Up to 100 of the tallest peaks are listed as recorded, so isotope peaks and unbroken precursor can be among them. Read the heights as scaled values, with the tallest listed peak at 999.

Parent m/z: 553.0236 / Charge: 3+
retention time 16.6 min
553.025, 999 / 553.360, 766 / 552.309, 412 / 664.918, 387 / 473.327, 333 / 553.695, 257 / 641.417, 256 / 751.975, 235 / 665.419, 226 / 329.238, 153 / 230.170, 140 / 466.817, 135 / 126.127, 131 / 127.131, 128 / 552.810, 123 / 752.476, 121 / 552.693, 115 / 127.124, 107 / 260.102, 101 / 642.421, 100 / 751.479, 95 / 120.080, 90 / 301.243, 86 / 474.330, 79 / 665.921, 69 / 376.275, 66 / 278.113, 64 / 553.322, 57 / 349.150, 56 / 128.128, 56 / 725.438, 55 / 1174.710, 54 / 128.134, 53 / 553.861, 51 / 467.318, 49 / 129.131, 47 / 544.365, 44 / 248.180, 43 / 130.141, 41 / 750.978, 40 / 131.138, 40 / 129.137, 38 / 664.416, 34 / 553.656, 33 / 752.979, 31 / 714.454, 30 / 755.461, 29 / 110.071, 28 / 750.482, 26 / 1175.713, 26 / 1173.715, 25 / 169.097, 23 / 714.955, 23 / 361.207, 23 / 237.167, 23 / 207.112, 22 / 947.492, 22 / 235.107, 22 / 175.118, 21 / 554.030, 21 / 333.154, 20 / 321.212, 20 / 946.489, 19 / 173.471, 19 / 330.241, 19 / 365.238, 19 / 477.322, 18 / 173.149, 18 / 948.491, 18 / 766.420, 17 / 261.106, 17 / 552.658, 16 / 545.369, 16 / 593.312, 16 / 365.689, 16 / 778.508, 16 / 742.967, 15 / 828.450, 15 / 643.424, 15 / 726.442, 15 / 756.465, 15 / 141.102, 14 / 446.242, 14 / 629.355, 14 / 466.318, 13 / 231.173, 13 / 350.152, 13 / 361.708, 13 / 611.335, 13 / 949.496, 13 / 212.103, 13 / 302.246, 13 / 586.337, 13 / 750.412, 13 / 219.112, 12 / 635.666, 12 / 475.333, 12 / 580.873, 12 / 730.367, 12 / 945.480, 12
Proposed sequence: [TMT6plex]-VPALDAQK[TMT6plex]K[TMT6plex] (99%)
Formula: C67[13C]12H136N15[15N]3O19; Calculated monoisotopic mass: 1656.0543 Da; Precursor mass error: -3.2 ppm; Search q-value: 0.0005; Protein: Uncharacterized protein (CTHT_0044120, G0S908); Species: Chaetomium thermophilum; Precursor neutral mass: 1656.049 Da; Stretches of unproven order: P2-A3, L4-D5, A6-K8
Assignments:
  376.275 y1
  466.817 y4^2+
  580.873 y6^2+
  664.918 y8^2+
  329.238 b1
  725.438 b5
  301.243 a1
  553.025 parent^3+
  230.170 intact tag
  126.127 reporter ion
  127.124 reporter ion
  127.131 reporter ion
  128.128 reporter ion
  128.134 reporter ion
  129.131 reporter ion
  129.137 reporter ion
  130.141 reporter ion
  131.138 reporter ion
  231.173 intact tag 13C
  302.246 a1 13C
  330.241 b1 13C
  467.318 y4^2+ 13C
  553.360 parent^3+ 13C
  553.695 parent^3+ 13C2
  554.030 parent^3+ 13C3
  665.419 y8^2+ 13C
  665.921 y8^2+ 13C2
  726.442 b5 13C

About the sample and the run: The sample material stems from Thermochaetoides thermophila. Sample conditions: strain: CGMCC 3.17990; material: mycelium; medium: CCM medium; time: 3 days growth; temperature: 30, 50 and 55 °C mixed in one TMT set; fraction: 18. The digestion used trypsin. Note that the data were acquired on Q Exactive Plus with HCD fragmentation.